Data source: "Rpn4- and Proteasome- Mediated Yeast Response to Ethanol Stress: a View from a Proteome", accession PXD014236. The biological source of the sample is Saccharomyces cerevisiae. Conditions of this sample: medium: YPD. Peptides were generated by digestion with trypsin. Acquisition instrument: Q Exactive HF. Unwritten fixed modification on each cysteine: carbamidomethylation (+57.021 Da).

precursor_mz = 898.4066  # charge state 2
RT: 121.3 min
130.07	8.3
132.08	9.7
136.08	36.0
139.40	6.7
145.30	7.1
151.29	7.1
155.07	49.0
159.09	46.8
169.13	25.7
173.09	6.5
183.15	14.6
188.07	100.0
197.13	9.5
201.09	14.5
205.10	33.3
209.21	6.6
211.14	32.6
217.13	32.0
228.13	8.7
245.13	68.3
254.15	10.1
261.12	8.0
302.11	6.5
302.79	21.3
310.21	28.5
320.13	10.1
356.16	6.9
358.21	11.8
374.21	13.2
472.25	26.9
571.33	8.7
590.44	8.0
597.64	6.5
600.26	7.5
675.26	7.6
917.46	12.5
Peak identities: 136.08 imm(Y); 159.09 imm(W); 205.10 y1; 261.12 b2; 302.11 y2-H2O; 310.21 internal PIV; 320.13 y2; 374.21 b3; 675.26 internal PFAEDD; 917.46 b8
Possible peptides: {"YPIVSIEDPFAEDDW": "90%"}
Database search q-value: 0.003
Neutral mass: 1794.799 Da
Specificity: one end was not made by the enzyme